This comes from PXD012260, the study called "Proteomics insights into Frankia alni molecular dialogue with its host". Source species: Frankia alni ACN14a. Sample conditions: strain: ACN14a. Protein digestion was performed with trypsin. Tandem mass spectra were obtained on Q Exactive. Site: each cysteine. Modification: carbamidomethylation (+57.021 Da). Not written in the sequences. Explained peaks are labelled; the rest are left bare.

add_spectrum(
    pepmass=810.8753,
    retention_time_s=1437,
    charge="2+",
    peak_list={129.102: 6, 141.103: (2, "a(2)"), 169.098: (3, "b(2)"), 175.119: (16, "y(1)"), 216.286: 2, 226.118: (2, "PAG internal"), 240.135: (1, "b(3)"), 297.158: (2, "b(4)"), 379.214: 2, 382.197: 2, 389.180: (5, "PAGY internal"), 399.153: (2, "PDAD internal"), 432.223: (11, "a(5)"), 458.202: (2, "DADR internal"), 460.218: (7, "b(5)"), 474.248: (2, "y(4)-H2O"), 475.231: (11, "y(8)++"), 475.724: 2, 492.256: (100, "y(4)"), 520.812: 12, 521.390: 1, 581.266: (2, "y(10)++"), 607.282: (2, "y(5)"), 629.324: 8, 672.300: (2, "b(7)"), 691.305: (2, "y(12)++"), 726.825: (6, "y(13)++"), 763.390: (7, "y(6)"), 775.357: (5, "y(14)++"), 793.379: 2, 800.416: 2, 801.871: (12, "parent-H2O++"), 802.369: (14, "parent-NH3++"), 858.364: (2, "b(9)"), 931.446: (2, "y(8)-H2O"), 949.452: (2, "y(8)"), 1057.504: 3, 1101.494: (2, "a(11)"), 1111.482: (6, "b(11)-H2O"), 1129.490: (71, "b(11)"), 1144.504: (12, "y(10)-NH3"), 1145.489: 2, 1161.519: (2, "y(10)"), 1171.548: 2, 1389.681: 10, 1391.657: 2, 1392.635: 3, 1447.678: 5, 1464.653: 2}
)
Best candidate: APAGYPDADRDPYGR (0.99)
Formula: C70H101N21O24
Precursor error: +2.0 ppm
Source protein: FHA domain-containing protein (FRAAL6520, Q0RBP1)
Organism: Frankia alni
Order not shown by the fragments: P6-D7, A8-D9, P12-G14